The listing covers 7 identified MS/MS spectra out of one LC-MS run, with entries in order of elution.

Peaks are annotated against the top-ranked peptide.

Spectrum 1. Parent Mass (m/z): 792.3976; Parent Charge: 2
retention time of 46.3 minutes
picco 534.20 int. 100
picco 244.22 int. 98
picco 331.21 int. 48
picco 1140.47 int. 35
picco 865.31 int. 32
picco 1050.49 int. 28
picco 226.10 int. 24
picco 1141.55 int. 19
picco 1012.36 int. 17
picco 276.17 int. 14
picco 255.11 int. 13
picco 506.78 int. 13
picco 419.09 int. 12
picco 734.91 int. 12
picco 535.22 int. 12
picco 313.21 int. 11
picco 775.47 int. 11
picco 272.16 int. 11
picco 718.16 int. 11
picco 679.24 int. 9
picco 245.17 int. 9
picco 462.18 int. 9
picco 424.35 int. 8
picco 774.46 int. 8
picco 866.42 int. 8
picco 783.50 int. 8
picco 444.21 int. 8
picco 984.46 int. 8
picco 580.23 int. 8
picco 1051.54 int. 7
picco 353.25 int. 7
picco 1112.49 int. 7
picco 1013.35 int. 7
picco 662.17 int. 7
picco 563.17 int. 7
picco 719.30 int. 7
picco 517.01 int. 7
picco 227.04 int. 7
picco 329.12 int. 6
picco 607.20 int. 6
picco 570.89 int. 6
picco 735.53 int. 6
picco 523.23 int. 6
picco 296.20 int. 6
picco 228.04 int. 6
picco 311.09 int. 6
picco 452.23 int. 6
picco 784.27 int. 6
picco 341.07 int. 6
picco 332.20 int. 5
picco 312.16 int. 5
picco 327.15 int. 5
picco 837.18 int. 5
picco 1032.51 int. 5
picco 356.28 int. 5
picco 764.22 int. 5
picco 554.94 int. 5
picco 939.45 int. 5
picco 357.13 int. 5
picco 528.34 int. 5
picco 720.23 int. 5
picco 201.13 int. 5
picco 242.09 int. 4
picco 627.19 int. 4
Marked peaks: 226.10 = y2-H2O; 244.22 = y2; 255.11 = b2-NH3; 272.16 = b2; 313.21 = y3-H2O; 331.21 = y3; 419.09 = b3; 444.21 = y4; 506.78 = b8 2+; 534.20 = b4; 535.22 = b4 iso1; 718.16 = b6; 734.91 = y12 2+; 783.50 = prec-H2O 2+; 865.31 = b7; 1012.36 = b8; 1013.35 = b8 iso1; 1032.51 = y9-H2O; 1050.49 = y9; 1051.54 = y9 iso1; 1112.49 = a9; 1140.47 = b9; 1141.55 = b9 iso1
Peptide candidates:
* DRFDPSFFQISPK [99%]
Calculated monoisotopic mass: 1582.7780 Da
From protein: Polyketide synthase PksJ (pksJ, P40806)
Organism: Bacillus subtilis
Residues whose order the peaks leave open: P5-S6, P12-K13

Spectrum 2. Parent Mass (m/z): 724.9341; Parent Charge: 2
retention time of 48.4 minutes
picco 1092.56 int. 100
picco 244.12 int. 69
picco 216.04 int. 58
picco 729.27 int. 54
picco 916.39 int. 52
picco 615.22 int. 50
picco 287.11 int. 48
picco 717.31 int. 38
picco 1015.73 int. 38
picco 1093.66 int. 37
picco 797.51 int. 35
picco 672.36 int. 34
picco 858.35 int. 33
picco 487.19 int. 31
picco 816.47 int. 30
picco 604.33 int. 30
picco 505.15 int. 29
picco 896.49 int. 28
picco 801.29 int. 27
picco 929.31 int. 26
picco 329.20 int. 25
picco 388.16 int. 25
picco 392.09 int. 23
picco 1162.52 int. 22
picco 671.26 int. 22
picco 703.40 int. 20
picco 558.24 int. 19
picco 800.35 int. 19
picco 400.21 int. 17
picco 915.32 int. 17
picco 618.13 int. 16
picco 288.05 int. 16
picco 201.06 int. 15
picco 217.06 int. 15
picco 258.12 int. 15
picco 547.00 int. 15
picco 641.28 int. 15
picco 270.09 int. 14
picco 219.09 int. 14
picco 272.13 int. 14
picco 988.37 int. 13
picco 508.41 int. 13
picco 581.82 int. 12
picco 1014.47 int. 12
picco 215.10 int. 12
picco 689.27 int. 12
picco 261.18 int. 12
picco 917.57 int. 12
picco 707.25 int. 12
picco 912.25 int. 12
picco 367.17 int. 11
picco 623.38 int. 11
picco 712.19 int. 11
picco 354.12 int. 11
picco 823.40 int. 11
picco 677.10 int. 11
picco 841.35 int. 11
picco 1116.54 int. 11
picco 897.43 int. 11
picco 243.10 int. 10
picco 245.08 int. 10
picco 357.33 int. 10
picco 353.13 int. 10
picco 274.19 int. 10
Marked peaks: 216.04 = a3; 244.12 = b3; 329.20 = a4; 357.33 = b4; 400.21 = y4; 547.00 = y11 2+; 623.38 = y6-H2O; 641.28 = y6; 797.51 = y8; 896.49 = y9; 897.43 = y9 iso1; 1092.56 = y11; 1093.66 = y11 iso1
Peptide candidates:
* SVGIPVVGVIQPGAR [90%]
Calculated monoisotopic mass: 1447.8511 Da
From protein: Glutamate racemase 1 (racE, P94556)
Organism: Bacillus subtilis
Residues whose order the peaks leave open: S1-G3, P5-V6, G8-V9, I10-Q11, P12-R15

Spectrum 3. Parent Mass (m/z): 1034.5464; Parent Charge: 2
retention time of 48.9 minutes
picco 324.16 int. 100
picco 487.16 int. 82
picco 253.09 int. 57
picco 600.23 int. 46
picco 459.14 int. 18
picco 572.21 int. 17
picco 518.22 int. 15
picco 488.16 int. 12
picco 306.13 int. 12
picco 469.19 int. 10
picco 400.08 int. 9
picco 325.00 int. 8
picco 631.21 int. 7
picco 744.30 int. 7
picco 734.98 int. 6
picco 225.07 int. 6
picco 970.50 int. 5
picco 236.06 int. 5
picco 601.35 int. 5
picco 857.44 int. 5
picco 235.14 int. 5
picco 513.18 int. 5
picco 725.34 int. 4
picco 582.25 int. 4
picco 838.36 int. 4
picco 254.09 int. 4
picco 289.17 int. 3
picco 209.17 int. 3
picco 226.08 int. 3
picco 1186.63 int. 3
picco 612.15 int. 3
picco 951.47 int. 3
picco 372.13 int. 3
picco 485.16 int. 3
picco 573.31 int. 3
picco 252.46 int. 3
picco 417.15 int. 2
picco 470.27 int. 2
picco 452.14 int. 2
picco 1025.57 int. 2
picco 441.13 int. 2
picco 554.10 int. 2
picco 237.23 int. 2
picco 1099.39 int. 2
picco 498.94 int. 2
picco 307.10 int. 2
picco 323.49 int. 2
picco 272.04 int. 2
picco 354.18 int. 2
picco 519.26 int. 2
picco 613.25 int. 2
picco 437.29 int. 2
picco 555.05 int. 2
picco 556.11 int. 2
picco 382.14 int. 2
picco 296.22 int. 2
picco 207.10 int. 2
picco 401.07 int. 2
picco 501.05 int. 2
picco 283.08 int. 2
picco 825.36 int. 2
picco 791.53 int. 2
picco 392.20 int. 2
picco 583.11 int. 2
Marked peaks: 225.07 = a2; 235.14 = b2-H2O; 236.06 = b2-NH3; 253.09 = b2; 289.17 = y2; 306.13 = b3-H2O; 324.16 = b3; 400.08 = y3-NH3; 401.07 = y3-NH3 iso1; 417.15 = y3; 459.14 = a4; 469.19 = b4-H2O; 470.27 = b4-H2O iso1; 487.16 = b4; 488.16 = b4 iso1; 518.22 = y4; 519.26 = y4 iso1; 572.21 = a5; 582.25 = b5-H2O; 583.11 = b5-H2O iso1; 600.23 = b5; 601.35 = b5 iso1; 631.21 = y5; 734.98 = y13 2+; 744.30 = y6; 825.36 = b7; 857.44 = y7; 951.47 = b9-H2O; 970.50 = y8; 1025.57 = prec-H2O 2+; 1186.63 = y10
Peptide candidates:
* DHAYLPQGSELLLITQNR [99%]
Calculated monoisotopic mass: 2067.0749 Da
From protein: N5-carboxyaminoimidazole ribonucleotide synthase (purK, P12045)
Organism: Bacillus subtilis
Residues whose order the peaks leave open: D1-H2, P6-Q7, S9-E10, N17-R18

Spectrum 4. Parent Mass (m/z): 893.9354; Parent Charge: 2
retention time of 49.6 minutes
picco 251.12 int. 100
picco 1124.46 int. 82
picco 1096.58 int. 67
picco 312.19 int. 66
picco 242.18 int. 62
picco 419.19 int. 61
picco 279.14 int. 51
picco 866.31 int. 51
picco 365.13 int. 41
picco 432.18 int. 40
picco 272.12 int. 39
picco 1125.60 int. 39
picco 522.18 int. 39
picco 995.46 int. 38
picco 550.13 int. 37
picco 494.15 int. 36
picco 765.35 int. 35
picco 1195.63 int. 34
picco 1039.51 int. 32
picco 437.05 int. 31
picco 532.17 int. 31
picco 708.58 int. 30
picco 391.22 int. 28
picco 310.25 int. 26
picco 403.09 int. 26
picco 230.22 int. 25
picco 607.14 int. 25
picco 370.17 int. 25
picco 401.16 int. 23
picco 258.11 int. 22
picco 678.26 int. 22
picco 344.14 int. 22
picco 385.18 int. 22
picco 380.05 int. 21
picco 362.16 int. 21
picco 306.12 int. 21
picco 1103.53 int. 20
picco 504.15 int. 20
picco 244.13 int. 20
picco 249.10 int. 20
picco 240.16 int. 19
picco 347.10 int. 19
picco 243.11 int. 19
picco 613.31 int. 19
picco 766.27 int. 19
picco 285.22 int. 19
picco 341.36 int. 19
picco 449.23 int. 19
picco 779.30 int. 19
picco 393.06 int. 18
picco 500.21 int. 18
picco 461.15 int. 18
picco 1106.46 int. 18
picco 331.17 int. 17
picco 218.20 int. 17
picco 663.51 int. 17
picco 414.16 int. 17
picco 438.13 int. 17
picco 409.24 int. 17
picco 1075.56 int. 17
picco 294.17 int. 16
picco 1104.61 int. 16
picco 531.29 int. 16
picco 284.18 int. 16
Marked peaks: 251.12 = a2; 279.14 = b2; 347.10 = y3-H2O; 362.16 = b3-H2O; 365.13 = y3; 380.05 = b3; 409.24 = a4; 419.19 = b4-H2O; 437.05 = b4; 494.15 = y4; 522.18 = a5; 532.17 = b5-H2O; 550.13 = b5; 607.14 = y5; 663.51 = b6; 765.35 = y7; 766.27 = y7 iso1; 866.31 = y8; 995.46 = y9; 1106.46 = y10-H2O; 1124.46 = y10; 1125.60 = y10 iso1
Peptide candidates:
* MFTGIIEETGTIESMK [99%]
Calculated monoisotopic mass: 1785.8529 Da
From protein: Riboflavin synthase (ribE, P16440)
Organism: Bacillus subtilis
Residues whose order the peaks leave open: M1-F2, G10-T11, S14-K16

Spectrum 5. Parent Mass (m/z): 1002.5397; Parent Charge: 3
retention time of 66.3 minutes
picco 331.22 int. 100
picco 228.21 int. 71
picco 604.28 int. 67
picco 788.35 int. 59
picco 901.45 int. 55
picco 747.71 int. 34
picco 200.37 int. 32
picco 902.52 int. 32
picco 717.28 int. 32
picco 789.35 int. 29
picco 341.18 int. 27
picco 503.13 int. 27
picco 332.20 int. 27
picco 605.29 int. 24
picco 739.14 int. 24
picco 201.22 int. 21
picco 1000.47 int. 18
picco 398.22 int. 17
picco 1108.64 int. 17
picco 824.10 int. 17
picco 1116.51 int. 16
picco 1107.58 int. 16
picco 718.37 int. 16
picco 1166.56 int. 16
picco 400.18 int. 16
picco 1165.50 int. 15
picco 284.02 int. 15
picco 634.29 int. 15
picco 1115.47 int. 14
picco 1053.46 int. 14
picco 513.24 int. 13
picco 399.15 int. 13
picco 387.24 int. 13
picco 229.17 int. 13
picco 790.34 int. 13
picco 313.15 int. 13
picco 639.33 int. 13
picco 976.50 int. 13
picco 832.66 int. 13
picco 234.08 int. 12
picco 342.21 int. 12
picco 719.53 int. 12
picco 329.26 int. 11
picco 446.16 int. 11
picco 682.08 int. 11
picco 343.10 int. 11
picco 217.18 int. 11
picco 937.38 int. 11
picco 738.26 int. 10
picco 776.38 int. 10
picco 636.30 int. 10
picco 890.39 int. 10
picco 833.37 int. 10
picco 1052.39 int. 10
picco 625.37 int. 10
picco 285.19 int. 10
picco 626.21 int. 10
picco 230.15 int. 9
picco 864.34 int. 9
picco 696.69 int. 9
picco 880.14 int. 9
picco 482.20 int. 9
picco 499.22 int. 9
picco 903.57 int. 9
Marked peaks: 228.21 = b2; 234.08 = y2; 313.15 = a3 or y3-H2O; 331.22 = y3; 341.18 = b3; 398.22 = b4; 446.16 = y4; 503.13 = y5; 604.28 = y6; 605.29 = y6 iso1; 639.33 = b6; 717.28 = y7; 718.37 = y7 iso1; 747.71 = b14 2+; 788.35 = y8; 789.35 = y8 iso1; 832.66 = b16 2+ or y24 3+; 880.14 = b17-H2O 2+; 901.45 = y9; 902.52 = y9 iso1; 976.50 = b9; 1000.47 = y10; 1107.58 = b10; 1115.47 = y11
Peptide candidates:
* NIIGLQSHLMGLDTLGLNDVLAITGDPSK [99%]
Calculated monoisotopic mass: 3004.5903 Da
From protein: Bifunctional homocysteine S-methyltransferase/5,10-methylenetetrahydrofolate reductase (yitJ, O06745)
Organism: Bacillus subtilis
Residues whose order the peaks leave open: N1-I2, L5-Q6, S7-L9, G11-T14, L15-N18, S28-K29

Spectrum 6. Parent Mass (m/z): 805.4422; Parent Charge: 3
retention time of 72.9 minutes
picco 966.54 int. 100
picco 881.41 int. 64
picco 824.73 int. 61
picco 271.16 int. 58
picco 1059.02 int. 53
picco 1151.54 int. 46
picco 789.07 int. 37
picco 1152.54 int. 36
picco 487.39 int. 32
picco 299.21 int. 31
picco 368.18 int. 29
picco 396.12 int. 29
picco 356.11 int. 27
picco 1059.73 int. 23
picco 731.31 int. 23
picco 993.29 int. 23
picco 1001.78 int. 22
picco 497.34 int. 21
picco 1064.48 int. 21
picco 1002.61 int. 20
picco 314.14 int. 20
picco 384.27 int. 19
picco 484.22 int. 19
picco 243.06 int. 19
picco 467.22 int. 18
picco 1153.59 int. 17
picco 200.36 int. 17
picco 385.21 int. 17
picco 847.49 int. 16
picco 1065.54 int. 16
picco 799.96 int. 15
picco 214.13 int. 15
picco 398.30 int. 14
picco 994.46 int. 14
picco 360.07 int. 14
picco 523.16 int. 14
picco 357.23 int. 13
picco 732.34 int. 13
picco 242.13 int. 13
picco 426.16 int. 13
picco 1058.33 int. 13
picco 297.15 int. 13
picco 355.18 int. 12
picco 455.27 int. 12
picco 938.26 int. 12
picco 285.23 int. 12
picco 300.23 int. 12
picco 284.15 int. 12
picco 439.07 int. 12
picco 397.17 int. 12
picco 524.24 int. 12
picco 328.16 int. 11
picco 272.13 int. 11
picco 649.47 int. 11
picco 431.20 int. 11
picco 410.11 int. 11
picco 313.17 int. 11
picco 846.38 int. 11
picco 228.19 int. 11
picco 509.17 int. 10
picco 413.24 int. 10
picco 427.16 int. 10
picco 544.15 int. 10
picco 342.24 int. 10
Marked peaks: 271.16 = b7 2+ or a4; 285.23 = y2-H2O; 299.21 = b4; 396.12 = b5-NH3; 413.24 = b5; 467.22 = b6-NH3; 484.22 = b6; 487.39 = y4; 523.16 = b7-H2O; 731.31 = y6; 732.34 = y6 iso1; 789.07 = y14 2+; 824.73 = y15 2+; 846.38 = y7; 881.41 = y16 2+; 1001.78 = y19 2+; 1059.02 = y20 2+; 1064.48 = y9; 1065.54 = y9 iso1; 1151.54 = y10; 1152.54 = y10 iso1
Peptide candidates:
* AGAVNAGLLAAQILSAFDEDLARK [99%]
Calculated monoisotopic mass: 2413.2965 Da
From protein: N5-carboxyaminoimidazole ribonucleotide mutase (purE, P12044)
Organism: Bacillus subtilis
Residues whose order the peaks leave open: A1-V4, G7-L8, A11-L14, A16-F17, E19-D20, L21-K24

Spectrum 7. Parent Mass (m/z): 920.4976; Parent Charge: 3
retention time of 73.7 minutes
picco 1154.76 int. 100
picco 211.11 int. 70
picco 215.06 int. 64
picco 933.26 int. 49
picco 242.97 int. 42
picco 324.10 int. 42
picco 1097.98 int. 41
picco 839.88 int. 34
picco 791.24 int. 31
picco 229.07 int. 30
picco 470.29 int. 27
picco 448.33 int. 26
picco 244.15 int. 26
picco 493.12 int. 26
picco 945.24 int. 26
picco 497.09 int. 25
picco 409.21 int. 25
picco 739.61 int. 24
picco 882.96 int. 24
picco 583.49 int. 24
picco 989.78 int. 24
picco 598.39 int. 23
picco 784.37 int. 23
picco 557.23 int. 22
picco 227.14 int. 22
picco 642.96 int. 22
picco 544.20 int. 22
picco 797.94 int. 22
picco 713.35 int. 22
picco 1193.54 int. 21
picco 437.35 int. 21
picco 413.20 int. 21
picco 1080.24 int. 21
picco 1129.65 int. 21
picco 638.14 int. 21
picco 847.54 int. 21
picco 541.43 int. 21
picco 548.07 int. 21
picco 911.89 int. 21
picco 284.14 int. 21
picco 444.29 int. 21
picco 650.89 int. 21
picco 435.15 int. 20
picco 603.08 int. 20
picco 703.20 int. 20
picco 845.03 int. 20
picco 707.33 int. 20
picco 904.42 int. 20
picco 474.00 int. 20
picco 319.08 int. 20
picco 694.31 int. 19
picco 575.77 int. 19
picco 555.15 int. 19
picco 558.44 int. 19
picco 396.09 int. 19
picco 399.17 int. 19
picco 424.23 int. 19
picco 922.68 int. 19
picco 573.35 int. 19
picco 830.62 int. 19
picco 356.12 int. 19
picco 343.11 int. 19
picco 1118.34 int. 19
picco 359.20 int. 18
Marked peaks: 215.06 = a2; 242.97 = b2; 359.20 = y3; 839.88 = y23 3+; 882.96 = y16 2+; 933.26 = y17 2+; 989.78 = y18 2+; 1097.98 = y20 2+; 1193.54 = y10
Peptide candidates:
* EIPIISELTGLGDEVTFTEIKDLAR [90%]
Calculated monoisotopic mass: 2758.4640 Da
From protein: ATP synthase gamma chain (atpG, P37810)
Organism: Bacillus subtilis
Residues whose order the peaks leave open: E1-I2, P3-I5, S6-E7, G10-V15, T16-D22, L23-R25

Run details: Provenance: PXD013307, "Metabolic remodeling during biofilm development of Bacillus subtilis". The origin of the sample is Bacillus subtilis subsp. subtilis NCIB 3610 = ATCC 6051 = DSM 10. Sample details: strain: NCIB 3610; material: pellicle biofilm cells; time: 28 h. The protease here was trypsin. For these spectra the fragmentation method was HCD. Fragment m/z values are accurate only to about 0.5.